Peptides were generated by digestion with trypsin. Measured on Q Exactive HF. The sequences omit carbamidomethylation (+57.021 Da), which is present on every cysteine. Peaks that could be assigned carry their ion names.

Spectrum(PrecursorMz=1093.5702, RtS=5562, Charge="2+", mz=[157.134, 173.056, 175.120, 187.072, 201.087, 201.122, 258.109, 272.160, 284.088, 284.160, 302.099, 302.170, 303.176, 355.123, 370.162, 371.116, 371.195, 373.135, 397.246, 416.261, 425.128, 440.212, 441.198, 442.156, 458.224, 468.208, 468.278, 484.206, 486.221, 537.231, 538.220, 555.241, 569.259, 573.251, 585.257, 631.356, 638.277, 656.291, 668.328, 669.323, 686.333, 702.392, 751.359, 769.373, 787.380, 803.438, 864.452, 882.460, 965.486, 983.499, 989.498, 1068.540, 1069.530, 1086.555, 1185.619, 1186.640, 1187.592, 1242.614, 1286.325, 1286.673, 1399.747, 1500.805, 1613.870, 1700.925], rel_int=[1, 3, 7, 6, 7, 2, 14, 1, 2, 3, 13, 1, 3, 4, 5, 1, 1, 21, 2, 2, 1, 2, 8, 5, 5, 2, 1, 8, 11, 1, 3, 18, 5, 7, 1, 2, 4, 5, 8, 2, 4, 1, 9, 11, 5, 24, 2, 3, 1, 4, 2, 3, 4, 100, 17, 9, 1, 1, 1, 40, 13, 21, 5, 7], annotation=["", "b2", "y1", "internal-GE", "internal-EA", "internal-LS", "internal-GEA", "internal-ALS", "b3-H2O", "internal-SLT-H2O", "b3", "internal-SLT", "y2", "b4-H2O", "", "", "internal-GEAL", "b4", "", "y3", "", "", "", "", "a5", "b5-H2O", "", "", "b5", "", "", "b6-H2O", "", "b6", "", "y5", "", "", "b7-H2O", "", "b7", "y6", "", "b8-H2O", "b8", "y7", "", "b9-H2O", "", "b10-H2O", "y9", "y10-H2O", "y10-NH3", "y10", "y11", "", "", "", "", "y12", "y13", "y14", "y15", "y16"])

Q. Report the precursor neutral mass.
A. Result 2185.126 Da; calc: (m/z − 1.00728) × 2.

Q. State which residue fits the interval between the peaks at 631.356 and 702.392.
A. gap=71.036; residue=alanine (A); residue mass=71.037

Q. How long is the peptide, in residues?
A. Number of residues: 21.

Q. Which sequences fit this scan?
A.
1) DGEALSLTITVPADTATNIQR [99%]